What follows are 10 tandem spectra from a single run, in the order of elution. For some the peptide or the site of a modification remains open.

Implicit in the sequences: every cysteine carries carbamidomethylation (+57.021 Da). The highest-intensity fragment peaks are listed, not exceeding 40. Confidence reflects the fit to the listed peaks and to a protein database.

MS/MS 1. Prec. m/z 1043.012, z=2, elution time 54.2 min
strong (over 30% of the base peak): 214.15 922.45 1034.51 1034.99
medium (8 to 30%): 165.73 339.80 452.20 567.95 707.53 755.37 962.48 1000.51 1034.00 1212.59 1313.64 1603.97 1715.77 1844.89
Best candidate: QIKGTEDTPDNRPQTQISG
Est. probability: 90%
Competing matches: none
Explained intensity: 55%
Order not shown by the fragments: Q1-I2, G4-D7, P9-D10, N11-G19
Peak assignments: a2 (214.15) | b7-17 (755.37) | y17^2 (922.45) | y9 (1000.51) | prec-18^2 (1034.00) | prec-17^2 (1034.51) | y11 (1212.59) | y12 (1313.64) | y16 (1715.77)

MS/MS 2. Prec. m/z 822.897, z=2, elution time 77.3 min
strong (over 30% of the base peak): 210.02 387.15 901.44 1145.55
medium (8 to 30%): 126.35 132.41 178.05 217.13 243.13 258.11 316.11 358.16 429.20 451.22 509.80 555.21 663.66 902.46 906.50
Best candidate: IEDAAPFPAATDNNAK
Est. probability: 90%
Competing matches: none
Explained intensity: 68%
Organism: Trypanosoma cruzi
Order not shown by the fragments: I1-E2, P6-F7, P8-K16
Peak assignments: b2 (243.13) | int DAA (258.11) | int EDA (316.11) | b3 (358.16) | int EDAA (387.15) | b4 (429.20) | y9^2 (451.22) | y9 (901.44) | y11 (1145.55)

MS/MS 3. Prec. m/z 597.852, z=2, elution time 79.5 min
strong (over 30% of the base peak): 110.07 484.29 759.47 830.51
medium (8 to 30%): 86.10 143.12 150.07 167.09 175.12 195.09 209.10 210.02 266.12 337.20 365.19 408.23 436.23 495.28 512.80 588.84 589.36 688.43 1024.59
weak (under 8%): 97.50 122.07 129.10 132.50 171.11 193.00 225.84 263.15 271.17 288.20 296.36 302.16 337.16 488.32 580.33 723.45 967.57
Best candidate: GIGHAAVTSILR
Est. probability: 99%
Competing matches: none
Explained intensity: 87%
Order not shown by the fragments: G1-I2, S9-I10
Peak assignments: imm(L/I) (86.10) | imm(H) (110.07) | a2 (143.12) | int GH-28 (167.09) | b2 (171.11) | y1 (175.12) | int GH (195.09) | int HA (209.10) | int GHA (266.12) | y2-17 (271.17) | y2 (288.20) | int GHAA (337.16) | a4 (337.20) | b4 (365.19) | a5 (408.23) | b5 (436.23) | y9^2 (484.29) | y4 (488.32) | y10^2 (512.80) | prec-18^2 (588.84) | y5 (589.36) | y6 (688.43) | y7 (759.47) | y8 (830.51) | y9 (967.57) | y10 (1024.59)

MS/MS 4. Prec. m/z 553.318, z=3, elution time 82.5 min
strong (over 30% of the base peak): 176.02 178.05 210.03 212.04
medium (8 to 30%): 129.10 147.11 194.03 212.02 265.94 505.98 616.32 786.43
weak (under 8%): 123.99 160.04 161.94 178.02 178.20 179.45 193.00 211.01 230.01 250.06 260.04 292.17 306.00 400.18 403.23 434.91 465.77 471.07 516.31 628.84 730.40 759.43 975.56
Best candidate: RPFTGGLGLDKINAAK
Est. probability: 90%
Competing matches: none
Explained intensity: 19%
Order not shown by the fragments: R1-G6, L7-G8, D10-I12, N13-A15
Peak assignments: y1-18 (129.10) | y1 (147.11) | y4 (403.23) | b6 (616.32) | y7 (759.43) | b8 (786.43)

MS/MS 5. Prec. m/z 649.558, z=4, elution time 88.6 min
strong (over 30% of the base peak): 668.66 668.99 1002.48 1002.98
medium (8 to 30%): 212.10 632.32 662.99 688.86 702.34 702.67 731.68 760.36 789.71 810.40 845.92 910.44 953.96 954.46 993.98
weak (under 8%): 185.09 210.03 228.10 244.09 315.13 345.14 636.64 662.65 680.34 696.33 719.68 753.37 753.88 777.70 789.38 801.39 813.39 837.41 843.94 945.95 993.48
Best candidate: ASASSSTPSEANEISAMERASEARR
Est. probability: 90%
Competing matches: none
Explained intensity: 78%
Organism: Trypanosoma cruzi
Order not shown by the fragments: A1-A3, N12-E13, S15-R25
Peak assignments: int PS (185.09) | b3-18 (212.10) | int NE (244.09) | int EAN (315.13) | y11^2 (632.32) | y18^3 (668.66) | y18^3 isotope (668.99) | y12-17^2 (680.34) | y12^2 (688.86) | y19^3 (702.34) | y19^3 isotope (702.67) | y21^3 (760.36) | y22^3 (789.38) | y14^2 (810.40) | y15-17^2 (837.41) | y15^2 (845.92) | y16^2 (910.44) | y17^2 (953.96) | y17^2 isotope (954.46) | y18-18^2 (993.48) | y18-17^2 (993.98) | y18^2 (1002.48) | y18^2 isotope (1002.98)

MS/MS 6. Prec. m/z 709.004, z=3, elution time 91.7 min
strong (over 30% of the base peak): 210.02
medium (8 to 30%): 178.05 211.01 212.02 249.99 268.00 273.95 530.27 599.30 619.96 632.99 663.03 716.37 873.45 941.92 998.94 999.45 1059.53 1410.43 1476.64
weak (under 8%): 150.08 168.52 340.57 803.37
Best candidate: KDYIDYMHWGKEQGQAR
Est. probability: 90%
Competing matches: none
Explained intensity: 23%
Order not shown by the fragments: D2-I4, D5-H8, G10-R17
Peak assignments: y9^2 (530.27) | y13^2 (803.37) | y8 (873.45) | y16^2 (998.94) | y16^2 isotope (999.45) | y9 (1059.53)

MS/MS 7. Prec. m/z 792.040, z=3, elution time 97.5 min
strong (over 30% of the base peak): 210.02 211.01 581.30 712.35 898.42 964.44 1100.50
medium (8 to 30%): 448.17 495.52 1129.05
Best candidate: FPTTPKEKESESDWMAYTAR
Est. probability: 90%
Competing matches: none
Explained intensity: 54%
Order not shown by the fragments: F1-T4, P5-E11, S12-D13, A16-R20
Peak assignments: y5 (581.30) | y6 (712.35) | y7 (898.42) | y16^2 (964.44) | y9 (1100.50)

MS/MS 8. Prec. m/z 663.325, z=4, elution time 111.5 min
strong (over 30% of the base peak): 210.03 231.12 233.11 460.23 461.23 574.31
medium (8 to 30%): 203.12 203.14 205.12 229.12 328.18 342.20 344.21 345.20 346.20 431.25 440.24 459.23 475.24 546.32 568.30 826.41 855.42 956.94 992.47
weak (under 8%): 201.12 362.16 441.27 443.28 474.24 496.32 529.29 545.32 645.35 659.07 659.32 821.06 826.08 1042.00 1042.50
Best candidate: SSSDAIREEMHRLVEGDAVQHQR
Est. probability: 60%
Competing matches: none
Peak assignments: y3 (440.24) | y4 (568.30) | prec-17^4 (659.07) | prec-17^4 isotope (659.32) | b22^3 (826.08) | b22^3 isotope (826.41) | b17^2 (956.94) | b18^2 (992.47) | b19^2 (1042.00) | b19^2 isotope (1042.50)

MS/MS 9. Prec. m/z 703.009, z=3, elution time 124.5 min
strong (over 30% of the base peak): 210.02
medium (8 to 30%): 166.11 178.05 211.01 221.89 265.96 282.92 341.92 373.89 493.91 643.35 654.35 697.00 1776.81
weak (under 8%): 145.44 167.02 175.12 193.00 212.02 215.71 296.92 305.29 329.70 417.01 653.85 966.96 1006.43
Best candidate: QFDRCDAIWQELVDRR
Est. probability: 90%
Competing matches: none
Explained intensity: 23%
Order not shown by the fragments: Q1-D6, A7-I8, W9-E11, L12-D14
Peak assignments: y2^2 (166.11) | y1 (175.12) | y5^2 (329.70) | y10^2 (643.35) | prec-18^3 (697.00) | b15^2 (966.96) | b8 (1006.43) | b14 (1776.81)

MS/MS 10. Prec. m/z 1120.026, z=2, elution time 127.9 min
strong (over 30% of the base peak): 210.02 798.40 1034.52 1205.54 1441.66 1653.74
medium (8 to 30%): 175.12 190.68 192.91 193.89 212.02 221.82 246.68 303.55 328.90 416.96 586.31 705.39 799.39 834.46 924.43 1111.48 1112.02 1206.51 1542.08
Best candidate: AGPFGRPDEYDAEEVANFVR
Est. probability: 90%
Competing matches: none
Explained intensity: 47%
Order not shown by the fragments: A1-R6, P7-D8, E9-D11, A12-E14, V15-V19
Peak assignments: y1 (175.12) | b6 (586.31) | y6 (705.39) | b8 (798.40) | y9 (1034.52) | b11 (1205.54) | y12 (1441.66) | y14 (1653.74)

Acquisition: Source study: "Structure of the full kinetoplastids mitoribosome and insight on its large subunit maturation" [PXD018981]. Species in the dataset: Leishmania tarentolae and Trypanosoma cruzi cruzi. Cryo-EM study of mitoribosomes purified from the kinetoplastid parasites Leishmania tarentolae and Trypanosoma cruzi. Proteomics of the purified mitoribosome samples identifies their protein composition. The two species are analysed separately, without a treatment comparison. The proteins had been digested by trypsin. Acquisition was done on Q Exactive.